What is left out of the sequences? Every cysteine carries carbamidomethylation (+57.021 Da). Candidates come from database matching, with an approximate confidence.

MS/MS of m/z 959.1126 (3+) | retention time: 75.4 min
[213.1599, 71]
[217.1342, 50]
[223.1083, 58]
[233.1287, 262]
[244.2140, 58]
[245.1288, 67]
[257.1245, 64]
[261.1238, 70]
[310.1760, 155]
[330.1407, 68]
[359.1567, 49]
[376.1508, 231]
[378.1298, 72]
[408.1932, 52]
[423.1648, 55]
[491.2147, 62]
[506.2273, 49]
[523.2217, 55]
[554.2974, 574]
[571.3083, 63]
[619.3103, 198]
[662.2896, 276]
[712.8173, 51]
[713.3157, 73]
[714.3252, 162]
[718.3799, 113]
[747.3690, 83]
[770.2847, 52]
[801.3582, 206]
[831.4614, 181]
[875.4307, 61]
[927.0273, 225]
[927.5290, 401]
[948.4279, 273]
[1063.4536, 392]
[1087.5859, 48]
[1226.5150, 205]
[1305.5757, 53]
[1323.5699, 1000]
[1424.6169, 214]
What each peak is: {"213.1599": "b2", "217.1342": "internal PF-CO", "233.1287": "internal PY-CO", "245.1288": "internal PF", "257.1245": "internal QQ", "261.1238": "internal PY", "310.1760": "y2", "330.1407": "internal QNS", "359.1567": "internal KDD", "376.1508": "internal PYD", "378.1298": "internal DDF", "408.1932": "internal PFY", "491.2147": "internal DDFL", "506.2273": "internal KDDF", "523.2217": "y8-H2O^2+", "554.2974": "y4", "571.3083": "b5", "662.2896": "y10^2+", "712.8173": "y11^2+", "713.3157": "y11^2+ 13C", "714.3252": "y5", "718.3799": "b6", "770.2847": "internal PYDFSC", "801.3582": "y6", "831.4614": "b7", "948.4279": "y7", "1063.4536": "y8", "1087.5859": "b9", "1226.5150": "y9", "1323.5699": "y10", "1424.6169": "y11"}
Possible identities:
  VIKDDFLQQNSYTPYDFSCPFYK (confidence 99%)
Elemental formula: C134H187N29O40S
Backbone bonds with an ion: 14 of 22
Organism: Entamoeba histolytica
Residues whose order the peaks leave open: V1-I2, K3-D5, N10-Y12, P20-F21, Y22-K23

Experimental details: Taxon: Entamoeba histolytica HM-1:IMSS. Sample details: strain: HM-1:IMSS; material: trophozoites; genotype: HA-EhRacM overexpression; treatment: DSP crosslinking; medium: BIS medium; extract: anti-HA co-immunoprecipitation eluate. Protein cleavage by trypsin. Tandem mass spectra were obtained on Orbitrap Fusion Lumos.